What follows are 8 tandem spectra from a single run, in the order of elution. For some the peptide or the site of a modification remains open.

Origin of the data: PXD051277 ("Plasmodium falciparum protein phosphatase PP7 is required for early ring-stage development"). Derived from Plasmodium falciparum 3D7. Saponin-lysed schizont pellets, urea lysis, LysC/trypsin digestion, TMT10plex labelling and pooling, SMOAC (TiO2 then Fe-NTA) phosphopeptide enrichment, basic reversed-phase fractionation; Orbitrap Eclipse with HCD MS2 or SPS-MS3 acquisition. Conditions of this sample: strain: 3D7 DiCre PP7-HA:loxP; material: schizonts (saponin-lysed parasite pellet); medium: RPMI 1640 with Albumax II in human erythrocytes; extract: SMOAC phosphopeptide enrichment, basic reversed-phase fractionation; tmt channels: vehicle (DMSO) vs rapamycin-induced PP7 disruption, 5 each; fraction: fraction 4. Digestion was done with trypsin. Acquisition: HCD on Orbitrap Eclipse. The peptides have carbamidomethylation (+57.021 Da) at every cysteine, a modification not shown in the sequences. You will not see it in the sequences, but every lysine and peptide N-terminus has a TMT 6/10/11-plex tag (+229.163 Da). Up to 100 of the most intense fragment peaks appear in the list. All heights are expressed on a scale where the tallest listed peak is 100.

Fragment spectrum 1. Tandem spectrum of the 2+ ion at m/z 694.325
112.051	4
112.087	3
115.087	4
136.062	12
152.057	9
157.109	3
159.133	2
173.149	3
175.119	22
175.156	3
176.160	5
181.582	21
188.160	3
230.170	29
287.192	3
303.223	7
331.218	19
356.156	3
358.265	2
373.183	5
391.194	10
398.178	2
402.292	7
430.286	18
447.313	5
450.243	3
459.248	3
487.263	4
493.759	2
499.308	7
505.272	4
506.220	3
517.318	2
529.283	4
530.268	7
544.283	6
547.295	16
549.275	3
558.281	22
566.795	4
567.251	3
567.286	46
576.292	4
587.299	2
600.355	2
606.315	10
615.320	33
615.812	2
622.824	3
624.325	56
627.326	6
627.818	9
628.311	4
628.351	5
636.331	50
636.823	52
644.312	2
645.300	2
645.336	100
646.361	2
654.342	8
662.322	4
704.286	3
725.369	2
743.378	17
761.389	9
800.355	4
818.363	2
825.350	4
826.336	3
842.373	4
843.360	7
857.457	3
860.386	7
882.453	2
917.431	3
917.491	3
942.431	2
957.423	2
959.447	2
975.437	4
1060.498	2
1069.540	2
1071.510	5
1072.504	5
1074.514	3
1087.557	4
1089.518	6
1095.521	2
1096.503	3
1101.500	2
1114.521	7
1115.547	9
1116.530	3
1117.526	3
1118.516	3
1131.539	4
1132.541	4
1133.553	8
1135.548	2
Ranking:
1) TVSEDRS[Phospho]ER - 85%
2) TVS[Phospho]EDRSER - 15%
Same sequence; the site is what is uncertain.
Labelled peaks under the best match: [(645.34, "precursor-H3PO4++"), (230.17, "intact tag"), (558.28, "b(8)-H3PO4++"), (175.12, "y(1)+"), (331.22, "b(1)+"), (430.29, "b(2)+"), (743.38, "b(5)-H2O+"), (1115.55, "b(8)-H3PO4+"), (761.39, "b(5)+"), (499.31, "b(3)-H2O+"), (402.29, "a(2)+"), (860.39, "y(7)-H3PO4+"), (303.22, "a(1)+"), (373.18, "y(3)-H3PO4+"), (628.35, "b(4)-H2O+"), (529.28, "y(4)-H3PO4+"), (450.24, "b(6)-H2O++"), (112.09, "imm. R-NH3"), (157.11, "y(1)-H2O+"), (459.25, "b(6)++"), (917.49, "b(6)+"), (646.36, "b(4)+"), (644.31, "y(5)-H3PO4+"), (517.32, "b(3)+"), (959.45, "y(8)-H3PO4+"), (493.76, "b(7)-H3PO4++")]

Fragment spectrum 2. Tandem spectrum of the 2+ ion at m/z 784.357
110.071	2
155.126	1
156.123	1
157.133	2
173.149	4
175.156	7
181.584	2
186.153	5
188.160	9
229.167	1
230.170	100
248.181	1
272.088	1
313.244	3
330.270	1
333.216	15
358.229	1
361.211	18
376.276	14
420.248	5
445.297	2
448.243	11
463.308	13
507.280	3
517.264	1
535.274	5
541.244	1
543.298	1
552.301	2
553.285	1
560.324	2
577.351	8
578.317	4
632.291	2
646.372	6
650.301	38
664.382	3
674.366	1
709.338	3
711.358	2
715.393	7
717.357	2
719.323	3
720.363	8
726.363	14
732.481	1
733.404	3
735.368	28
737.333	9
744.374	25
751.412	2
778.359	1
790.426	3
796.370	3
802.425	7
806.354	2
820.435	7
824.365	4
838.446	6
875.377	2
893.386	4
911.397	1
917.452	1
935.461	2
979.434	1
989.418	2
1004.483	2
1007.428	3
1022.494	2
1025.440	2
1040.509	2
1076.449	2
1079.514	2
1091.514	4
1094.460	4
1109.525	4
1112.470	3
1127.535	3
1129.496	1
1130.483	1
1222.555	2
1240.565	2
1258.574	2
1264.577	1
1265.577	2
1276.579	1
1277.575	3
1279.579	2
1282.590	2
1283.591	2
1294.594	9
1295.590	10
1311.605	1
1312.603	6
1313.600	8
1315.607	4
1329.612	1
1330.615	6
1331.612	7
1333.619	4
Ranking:
1) MSSDSSS[Phospho]NSK - 65%
2) MSSDSS[Phospho]SNSK - 25%
Same sequence; the site is what is uncertain.
Labelled peaks under the best match: [(230.17, "intact tag"), (650.30, "b(4)+"), (735.37, "precursor-H3PO4++"), (361.21, "b(1)+"), (333.22, "a(1)+"), (376.28, "y(1)+"), (463.31, "y(2)+"), (448.24, "b(2)+"), (737.33, "b(5)+"), (577.35, "y(3)+"), (820.44, "y(6)-H3PO4+"), (646.37, "y(4)-H3PO4+"), (420.25, "a(2)+"), (535.27, "b(3)+"), (1109.53, "y(9)-H3PO4+"), (893.39, "b(7)-H3PO4+"), (1094.46, "b(9)-H3PO4+"), (824.37, "b(6)+"), (796.37, "a(6)+"), (733.40, "y(5)-H3PO4+"), (507.28, "a(3)+"), (709.34, "a(5)+"), (719.32, "b(5)-H2O+"), (1007.43, "b(8)-H3PO4+"), (1022.49, "y(8)-H3PO4+"), (632.29, "b(4)-H2O+"), (560.32, "y(3)-NH3+"), (806.35, "b(6)-H2O+"), (935.46, "y(7)-H3PO4+"), (445.30, "y(2)-H2O+"), (517.26, "b(3)-H2O+")]

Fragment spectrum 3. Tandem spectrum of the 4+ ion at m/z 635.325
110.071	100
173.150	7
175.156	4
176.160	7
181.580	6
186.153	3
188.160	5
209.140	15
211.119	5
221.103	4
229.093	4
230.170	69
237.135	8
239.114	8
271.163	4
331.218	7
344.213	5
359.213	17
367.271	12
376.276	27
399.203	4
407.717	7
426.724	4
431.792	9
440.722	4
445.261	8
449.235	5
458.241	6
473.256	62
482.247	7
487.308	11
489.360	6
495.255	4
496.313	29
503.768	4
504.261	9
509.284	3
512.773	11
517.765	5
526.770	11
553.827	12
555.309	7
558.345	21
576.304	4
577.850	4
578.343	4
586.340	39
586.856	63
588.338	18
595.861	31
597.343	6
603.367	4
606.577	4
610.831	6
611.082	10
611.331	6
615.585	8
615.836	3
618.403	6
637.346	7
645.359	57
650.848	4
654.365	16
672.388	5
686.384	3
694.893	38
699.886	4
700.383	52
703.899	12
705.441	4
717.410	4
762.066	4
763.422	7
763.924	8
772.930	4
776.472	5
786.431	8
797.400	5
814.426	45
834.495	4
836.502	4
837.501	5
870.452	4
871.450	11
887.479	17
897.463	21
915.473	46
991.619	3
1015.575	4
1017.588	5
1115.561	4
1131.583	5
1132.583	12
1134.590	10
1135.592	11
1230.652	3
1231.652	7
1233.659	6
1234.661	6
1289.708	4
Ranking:
1) ENINNTHVNS[Phospho]DEEKK - 99%
Labelled peaks: [(110.07, "imm. H"), (230.17, "intact tag"), (473.26, "b(2)+"), (645.36, "y(7)-H3PO4++"), (700.38, "b(4)+"), (915.47, "b(6)+"), (814.43, "b(5)+"), (586.34, "b(3)+"), (694.89, "y(8)-H3PO4++"), (496.31, "y(4)++"), (376.28, "y(1)+"), (897.46, "b(6)-H2O+"), (558.35, "a(3)+"), (588.34, "y(6)-H3PO4++"), (887.48, "a(6)+"), (359.21, "b(1)+"), (209.14, "HV-CO internal"), (553.83, "y(5)++"), (367.27, "y(2)++"), (526.77, "b(7)++"), (487.31, "y(4)-H2O++"), (611.08, "precursor-H3PO4++++ 13C"), (431.79, "y(3)++"), (237.14, "HV internal"), (763.92, "y(9)-H3PO4++ 13C"), (239.11, "TH internal"), (445.26, "a(2)+"), (786.43, "a(5)+"), (763.42, "y(9)-H3PO4++"), (331.22, "a(1)+"), (610.83, "precursor-H3PO4++++"), (611.33, "precursor-H3PO4++++ 13C2"), (672.39, "a(4)+"), (797.40, "b(5)-NH3+"), (517.77, "b(7)-H2O++"), (211.12, "TH-CO internal"), (221.10, "TH-H2O internal"), (576.30, "b(8)++"), (1289.71, "y(7)-H3PO4+"), (229.09, "NN internal"), (991.62, "y(4)+")]

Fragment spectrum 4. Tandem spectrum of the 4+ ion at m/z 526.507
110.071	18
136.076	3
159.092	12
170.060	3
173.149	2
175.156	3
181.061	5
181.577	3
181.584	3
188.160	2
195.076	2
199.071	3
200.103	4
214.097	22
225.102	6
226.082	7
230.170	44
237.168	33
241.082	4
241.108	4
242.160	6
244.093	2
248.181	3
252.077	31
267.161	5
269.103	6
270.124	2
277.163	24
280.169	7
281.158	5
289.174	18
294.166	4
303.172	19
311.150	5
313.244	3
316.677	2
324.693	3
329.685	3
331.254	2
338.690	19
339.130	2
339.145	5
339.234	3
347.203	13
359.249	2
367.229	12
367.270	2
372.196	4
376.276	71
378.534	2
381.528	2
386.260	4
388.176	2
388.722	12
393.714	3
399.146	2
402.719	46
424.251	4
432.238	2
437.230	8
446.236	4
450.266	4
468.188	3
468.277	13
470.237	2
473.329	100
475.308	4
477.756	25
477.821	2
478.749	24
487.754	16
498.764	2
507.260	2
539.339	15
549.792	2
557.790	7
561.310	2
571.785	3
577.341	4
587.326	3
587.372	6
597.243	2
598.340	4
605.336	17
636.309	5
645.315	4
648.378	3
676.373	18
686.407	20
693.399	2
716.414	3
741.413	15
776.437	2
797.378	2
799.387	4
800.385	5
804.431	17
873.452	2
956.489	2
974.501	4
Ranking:
1) HTHAQST[Phospho]WEENPK - 65%
2) HTHAQS[Phospho]TWEENPK - 30%
Same sequence; the site is what is uncertain.
Labelled peaks under the best match: [(473.33, "y(2)+"), (376.28, "y(1)+"), (402.72, "b(5)++"), (230.17, "intact tag"), (237.17, "y(2)++"), (303.17, "b(3)++"), (338.69, "b(4)++"), (676.37, "b(4)+"), (110.07, "imm. H"), (804.43, "b(5)+"), (605.34, "b(3)+"), (487.75, "b(7)-H3PO4++"), (468.28, "b(2)+"), (159.09, "imm. W"), (367.23, "b(1)+"), (437.23, "b(6)-H2O++"), (557.79, "y(7)-H3PO4++"), (226.08, "EN-H2O internal"), (587.37, "y(3)+"), (577.34, "a(3)+"), (974.50, "b(7)-H3PO4+"), (200.10, "AQ internal"), (294.17, "b(3)-H2O++"), (450.27, "b(2)-H2O+"), (446.24, "b(6)++"), (645.32, "b(9)-H3PO4++"), (648.38, "a(4)+"), (587.33, "b(3)-H2O+"), (716.41, "y(4)+"), (339.23, "a(1)+"), (329.69, "b(4)-H2O++"), (393.71, "b(5)-H2O++"), (776.44, "a(5)+"), (873.45, "b(6)-H2O+"), (359.25, "y(1)-NH3+"), (244.09, "EN internal")]

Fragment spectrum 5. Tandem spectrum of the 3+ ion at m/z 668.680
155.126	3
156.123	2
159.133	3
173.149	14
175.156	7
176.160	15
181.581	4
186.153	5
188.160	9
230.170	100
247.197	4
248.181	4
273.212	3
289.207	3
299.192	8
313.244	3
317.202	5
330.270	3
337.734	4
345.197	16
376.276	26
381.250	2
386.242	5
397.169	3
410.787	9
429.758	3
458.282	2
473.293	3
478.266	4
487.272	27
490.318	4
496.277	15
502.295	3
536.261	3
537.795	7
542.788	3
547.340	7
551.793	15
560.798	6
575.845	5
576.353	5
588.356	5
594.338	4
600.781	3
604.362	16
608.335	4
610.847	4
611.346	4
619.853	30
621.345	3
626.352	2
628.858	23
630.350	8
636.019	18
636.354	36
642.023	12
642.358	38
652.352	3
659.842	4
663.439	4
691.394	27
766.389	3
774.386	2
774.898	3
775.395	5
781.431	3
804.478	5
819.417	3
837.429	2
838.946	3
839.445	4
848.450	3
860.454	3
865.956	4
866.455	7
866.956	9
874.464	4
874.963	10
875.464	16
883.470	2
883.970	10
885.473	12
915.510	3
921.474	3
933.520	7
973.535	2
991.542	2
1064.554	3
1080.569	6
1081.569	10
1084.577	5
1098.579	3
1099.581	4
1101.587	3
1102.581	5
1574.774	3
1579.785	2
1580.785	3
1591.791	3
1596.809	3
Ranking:
1) DKS[Phospho]SDEISGGNK - 90%
2) DKSS[Phospho]DEISGGNK - 5%
Same sequence; the site is what is uncertain.
Labelled peaks under the best match: [(230.17, "intact tag"), (636.35, "precursor-H3PO4+++ 13C"), (487.27, "b(5)-H3PO4++"), (691.39, "y(5)+"), (376.28, "y(1)+"), (636.02, "precursor-H3PO4+++"), (345.20, "b(1)+"), (604.36, "y(4)+"), (551.79, "b(6)-H3PO4++"), (933.52, "y(7)+"), (547.34, "y(3)+"), (386.24, "b(3)-H3PO4++"), (804.48, "y(6)+"), (317.20, "a(1)+"), (1102.58, "b(6)-H3PO4+"), (490.32, "y(2)+"), (608.34, "b(7)-H3PO4++"), (781.43, "y(11)-H3PO4++"), (915.51, "y(7)-H2O+"), (536.26, "b(5)++"), (473.29, "y(2)-NH3+"), (600.78, "b(6)++"), (429.76, "b(4)-H3PO4++"), (973.54, "b(5)-H3PO4+")]

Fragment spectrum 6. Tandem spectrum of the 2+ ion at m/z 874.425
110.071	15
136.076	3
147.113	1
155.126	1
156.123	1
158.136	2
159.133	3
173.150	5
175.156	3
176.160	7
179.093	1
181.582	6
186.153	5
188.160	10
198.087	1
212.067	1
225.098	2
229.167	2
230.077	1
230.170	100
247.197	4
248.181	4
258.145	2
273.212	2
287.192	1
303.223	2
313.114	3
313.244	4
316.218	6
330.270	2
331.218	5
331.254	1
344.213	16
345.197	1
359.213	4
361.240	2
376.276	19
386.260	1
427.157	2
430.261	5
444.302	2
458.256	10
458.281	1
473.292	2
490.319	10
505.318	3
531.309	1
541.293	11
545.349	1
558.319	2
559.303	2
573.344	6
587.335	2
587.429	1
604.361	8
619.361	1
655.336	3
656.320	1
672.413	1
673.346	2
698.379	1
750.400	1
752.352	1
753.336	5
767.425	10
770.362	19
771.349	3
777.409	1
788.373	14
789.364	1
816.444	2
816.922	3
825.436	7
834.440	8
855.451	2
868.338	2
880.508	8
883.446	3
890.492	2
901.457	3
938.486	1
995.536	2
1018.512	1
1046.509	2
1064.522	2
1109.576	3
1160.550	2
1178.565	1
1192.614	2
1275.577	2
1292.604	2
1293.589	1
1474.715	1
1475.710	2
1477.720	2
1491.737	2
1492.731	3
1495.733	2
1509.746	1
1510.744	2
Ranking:
1) NNT[Phospho]NDIYNNK - 99%
Labelled peaks: [(230.17, "intact tag"), (770.36, "b(5)-H3PO4+"), (376.28, "y(1)+"), (344.21, "b(1)+"), (541.29, "b(3)-H3PO4+"), (490.32, "y(2)+"), (458.26, "b(2)+"), (767.43, "y(4)+"), (880.51, "y(5)+"), (604.36, "y(3)+"), (825.44, "precursor-H3PO4++"), (316.22, "a(1)+"), (430.26, "a(2)+"), (655.34, "b(4)-H3PO4+"), (136.08, "imm. Y"), (883.45, "b(6)-H3PO4+"), (1109.58, "y(7)+"), (868.34, "b(5)+"), (587.34, "y(3)-NH3+"), (1192.61, "y(8)-H3PO4+"), (1046.51, "b(7)-H3PO4+"), (1160.55, "b(8)-H3PO4+"), (995.54, "y(6)+"), (473.29, "y(2)-NH3+"), (750.40, "y(4)-NH3+")]

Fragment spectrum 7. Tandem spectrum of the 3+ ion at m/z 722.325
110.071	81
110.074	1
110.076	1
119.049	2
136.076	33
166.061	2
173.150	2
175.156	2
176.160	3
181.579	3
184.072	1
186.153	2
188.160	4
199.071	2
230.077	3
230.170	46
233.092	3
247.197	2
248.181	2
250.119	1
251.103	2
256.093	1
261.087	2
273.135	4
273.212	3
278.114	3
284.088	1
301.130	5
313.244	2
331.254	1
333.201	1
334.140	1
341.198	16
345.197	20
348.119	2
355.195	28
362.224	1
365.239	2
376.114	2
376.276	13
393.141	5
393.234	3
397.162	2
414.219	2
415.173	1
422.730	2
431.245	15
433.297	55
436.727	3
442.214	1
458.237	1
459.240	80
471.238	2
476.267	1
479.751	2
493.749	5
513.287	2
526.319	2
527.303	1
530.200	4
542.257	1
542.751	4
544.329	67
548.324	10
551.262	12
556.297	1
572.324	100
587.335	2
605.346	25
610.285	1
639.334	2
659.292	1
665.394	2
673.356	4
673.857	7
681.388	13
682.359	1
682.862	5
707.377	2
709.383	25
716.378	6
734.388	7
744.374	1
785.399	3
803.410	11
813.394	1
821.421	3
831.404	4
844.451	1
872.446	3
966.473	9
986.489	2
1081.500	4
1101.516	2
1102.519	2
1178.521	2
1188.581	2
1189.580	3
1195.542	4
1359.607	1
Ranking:
1) DNIHYNDYS[Phospho]EGDGK - 99%
Labelled peaks: [(572.32, "b(3)+"), (110.07, "imm. H"), (459.24, "b(2)+"), (544.33, "a(3)+"), (433.30, "y(2)+"), (230.17, "intact tag"), (136.08, "imm. Y"), (355.20, "b(4)++"), (605.35, "y(4)+"), (709.38, "b(4)+"), (345.20, "b(1)+"), (431.25, "a(2)+"), (376.28, "y(1)+"), (681.39, "a(4)+"), (551.26, "b(7)++"), (803.41, "y(6)-H3PO4+"), (548.32, "y(3)+"), (966.47, "y(7)-H3PO4+"), (734.39, "y(5)+"), (716.38, "y(5)-H2O+"), (393.14, "YND internal"), (493.75, "b(6)++"), (301.13, "HY internal"), (1081.50, "y(8)-H3PO4+"), (273.14, "HY-CO internal"), (530.20, "HYND internal"), (542.75, "b(7)-NH3++"), (1195.54, "y(9)-H3PO4+"), (436.73, "b(5)++"), (278.11, "YN internal"), (230.08, "ND internal"), (872.45, "b(5)+"), (1102.52, "b(7)+ 13C"), (986.49, "b(6)+"), (587.34, "y(4)-H2O+"), (1101.52, "b(7)+"), (844.45, "a(5)+"), (250.12, "YN-CO internal"), (442.21, "b(2)-NH3+"), (542.26, "b(7)-H2O++"), (415.17, "HYN internal")]

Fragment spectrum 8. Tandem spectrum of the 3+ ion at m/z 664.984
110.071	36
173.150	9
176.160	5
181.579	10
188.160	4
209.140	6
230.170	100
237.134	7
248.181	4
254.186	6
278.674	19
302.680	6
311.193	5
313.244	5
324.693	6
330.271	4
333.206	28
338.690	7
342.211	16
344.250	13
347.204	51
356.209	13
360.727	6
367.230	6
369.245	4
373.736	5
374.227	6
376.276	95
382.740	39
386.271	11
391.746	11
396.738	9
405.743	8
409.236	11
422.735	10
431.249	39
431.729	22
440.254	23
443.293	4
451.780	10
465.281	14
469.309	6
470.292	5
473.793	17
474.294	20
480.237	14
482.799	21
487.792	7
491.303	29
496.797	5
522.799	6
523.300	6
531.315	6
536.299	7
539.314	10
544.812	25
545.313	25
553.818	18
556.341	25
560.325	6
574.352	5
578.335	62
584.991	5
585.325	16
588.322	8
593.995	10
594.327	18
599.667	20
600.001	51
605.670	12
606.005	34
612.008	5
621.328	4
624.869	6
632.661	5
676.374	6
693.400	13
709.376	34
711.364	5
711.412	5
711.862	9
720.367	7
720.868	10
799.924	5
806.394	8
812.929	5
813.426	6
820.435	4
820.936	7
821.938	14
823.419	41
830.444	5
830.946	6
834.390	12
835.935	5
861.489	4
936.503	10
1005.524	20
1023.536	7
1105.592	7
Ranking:
1) RTS[Phospho]HVS[Phospho]INMSDK - 90%
2) RT[Phospho]SHVS[Phospho]INMSDK - 5%
Same sequence; the site is what is uncertain.
Labelled peaks under the best match: [(230.17, "intact tag"), (376.28, "y(1)+"), (578.34, "y(3)+"), (347.20, "b(4)-H3PO4++"), (823.42, "y(5)+"), (110.07, "imm. H"), (709.38, "y(4)+"), (491.30, "y(2)+"), (556.34, "b(3)-H3PO4+"), (1005.52, "y(7)-H3PO4+"), (278.67, "b(3)-H3PO4++"), (480.24, "b(6)-H3PO4++"), (693.40, "b(4)-H3PO4+"), (386.27, "b(1)+"), (936.50, "y(6)+"), (396.74, "b(5)-H3PO4++"), (806.39, "y(5)-NH3+"), (560.33, "y(3)-H2O+"), (469.31, "b(2)-H2O+"), (470.29, "b(2)-NH3+"), (621.33, "y(9)-H3PO4++")]